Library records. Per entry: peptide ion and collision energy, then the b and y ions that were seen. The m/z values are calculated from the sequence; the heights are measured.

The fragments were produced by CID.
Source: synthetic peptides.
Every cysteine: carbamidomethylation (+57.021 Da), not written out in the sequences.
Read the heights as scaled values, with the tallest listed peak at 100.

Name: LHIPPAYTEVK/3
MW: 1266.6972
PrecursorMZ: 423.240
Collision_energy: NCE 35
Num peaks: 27
147.113 7 y1
182.621 4 b3++
231.147 7 b4++
238.639 11 y4++
246.181 20 y2
251.150 15 b2
279.674 100 b5++
315.192 93 b6++
320.171 93 y5++
355.690 4 y6++
364.234 17 b3
375.224 17 y3
396.724 72 b7++
404.216 22 y7++
447.248 22 b8++
452.742 4 y8++
461.287 39 b4
476.271 85 y4
509.284 9 y9++
511.769 7 b9++
558.340 2 b5
561.303 7 b10++
577.814 13 y10++
629.377 70 b6
639.335 98 y5
710.372 17 y6
792.440 4 b7

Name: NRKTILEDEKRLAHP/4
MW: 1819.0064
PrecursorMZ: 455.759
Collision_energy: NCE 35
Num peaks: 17
271.151 1 b2
361.227 14 y6++
399.246 6 b3
403.219 3 y10+++
425.748 6 y7++
428.256 3 b7++
437.251 4 y4
440.914 1 y11+++
483.262 2 y8++
485.769 3 b8++
547.783 7 y9++
550.291 8 b9++
569.328 100 y14+++
604.325 11 y10++
613.378 1 b5
660.867 1 y11++
784.449 1 b13++

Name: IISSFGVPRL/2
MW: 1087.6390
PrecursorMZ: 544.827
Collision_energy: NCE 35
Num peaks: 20
227.175 20 b2
271.176 3 y5++
288.203 4 y2
314.207 7 b3
344.711 2 y6++
385.256 65 y3
401.239 5 b4
431.743 19 y8++
479.279 40 b9++
484.324 21 y4
488.285 22 y9++
541.346 3 y5
605.329 5 b6
688.414 19 y6
704.398 25 b7
775.446 13 y7
801.451 2 b8
862.478 100 y8
957.552 6 b9
975.562 3 y9

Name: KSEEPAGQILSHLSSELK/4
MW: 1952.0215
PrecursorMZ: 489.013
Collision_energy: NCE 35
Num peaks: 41
173.092 2 b3++
260.197 4 y2
286.140 15 b5++
321.658 11 b6++
345.177 2 b3
350.169 6 b7++
376.220 14 y10+++
407.227 4 y7++
414.198 20 b8++
418.907 10 y11+++
426.554 5 b12+++
437.914 28 y12+++
450.743 14 y8++
461.593 9 y13+++
464.249 2 b13+++
470.740 15 b9++
474.219 16 b4
476.271 2 y4
493.944 27 y14+++
507.285 100 y9++
536.958 1 y15+++
563.304 3 y5
563.827 54 y10++
570.798 9 b11++
571.272 14 b5
579.972 2 y16+++
602.979 13 b17+++
608.983 9 y17+++
627.856 12 y11++
639.328 4 b12++
642.309 21 b6
656.367 47 y12++
676.388 8 y6
691.886 9 y13++
695.870 1 b13++
699.331 7 b7
740.412 4 y14++
782.902 1 b15++
813.446 3 y7
827.389 10 b8
900.479 2 y8

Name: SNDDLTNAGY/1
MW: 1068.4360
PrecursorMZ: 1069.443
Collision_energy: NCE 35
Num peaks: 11
424.183 3 y4
432.136 2 b4
525.230 16 y5
545.220 6 b5
638.314 7 y6
646.268 14 b6
753.341 4 y7
760.311 17 b7
831.348 100 b8
868.368 4 y8
888.369 25 b9

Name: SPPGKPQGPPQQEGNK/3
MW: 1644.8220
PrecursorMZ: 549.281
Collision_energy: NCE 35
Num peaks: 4
185.092 3 b2
449.225 1 y8++
682.849 5 y13++
731.376 100 y14++

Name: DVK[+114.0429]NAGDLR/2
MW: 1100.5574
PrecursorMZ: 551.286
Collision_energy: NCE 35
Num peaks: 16
175.119 4 y1
215.103 2 b2
288.203 73 y2
403.230 5 y3
444.238 100 y7++
457.241 39 b3
460.251 22 y4
493.773 15 y8++
531.289 21 y5
571.283 4 b4
642.321 7 b5
645.331 66 y6
699.342 3 b6
814.369 27 b7
887.469 13 y7
927.453 4 b8

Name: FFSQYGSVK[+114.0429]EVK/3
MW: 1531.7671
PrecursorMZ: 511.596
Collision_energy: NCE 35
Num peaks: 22
147.113 3 y1
246.181 7 y2
295.144 23 b2
309.184 4 y4++
358.719 5 y5++
375.224 8 y3
382.176 4 b3
402.235 5 y6++
430.745 6 y7++
576.306 7 y9++
579.783 16 b9++
617.362 25 y4
619.822 100 y10++
644.304 18 b10++
673.298 6 b5
693.357 27 y11++
716.430 5 y5
730.320 3 b6
803.462 4 y6
817.352 3 b7
860.484 5 y7
1023.547 5 y8

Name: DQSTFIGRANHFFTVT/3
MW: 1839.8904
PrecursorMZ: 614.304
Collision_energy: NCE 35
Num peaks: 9
244.093 3 b2
575.294 3 y10++
705.370 3 y12++
755.894 4 y13++
761.365 7 b13++
799.410 25 y14++
811.889 17 b14++
861.423 100 b15++
863.439 2 y15++

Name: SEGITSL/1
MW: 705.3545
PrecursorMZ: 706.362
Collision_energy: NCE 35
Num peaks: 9
217.082 11 b2
219.134 3 y2
274.103 30 b3
320.182 34 y3
387.187 73 b4
433.266 4 y4
488.235 95 b5
490.287 34 y5
575.267 100 b6

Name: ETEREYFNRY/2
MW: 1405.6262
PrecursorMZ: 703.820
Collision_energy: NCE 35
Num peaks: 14
338.182 3 y2
452.225 6 y3
516.241 12 b4
524.254 48 y7++
588.775 5 y8++
599.294 26 y4
613.283 100 b9++
639.299 63 y9++
645.284 9 b5
762.357 28 y5
808.347 6 b6
891.400 17 y6
955.416 11 b7
1069.458 9 b8

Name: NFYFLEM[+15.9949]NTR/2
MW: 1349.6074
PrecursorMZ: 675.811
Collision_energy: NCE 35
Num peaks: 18
262.119 13 b2
276.167 3 y2
390.210 8 y3
425.182 39 b3
463.724 1 y7++
537.245 16 y4
545.255 24 y8++
572.250 17 b4
618.790 9 y9++
666.288 100 y5
685.334 6 b5
779.372 33 y6
814.377 7 b6
926.440 59 y7
961.412 7 b7
1075.455 4 b8
1089.503 51 y8
1176.503 6 b9

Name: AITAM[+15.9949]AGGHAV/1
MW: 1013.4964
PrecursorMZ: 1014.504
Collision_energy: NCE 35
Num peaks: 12
326.182 3 y3
383.204 2 y4
440.225 6 y5
511.262 8 y6
575.286 1 b6
632.307 1 b7
658.298 6 y7
689.329 3 b8
729.335 7 y8
826.388 60 b9
830.383 14 y9
897.425 100 b10

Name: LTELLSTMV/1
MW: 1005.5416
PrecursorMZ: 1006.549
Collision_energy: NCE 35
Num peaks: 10
344.182 4 b3
350.174 3 y3
457.266 10 b4
550.291 5 y5
570.350 26 b5
657.382 8 b6
663.375 5 y6
758.429 67 b7
792.417 3 y7
889.470 100 b8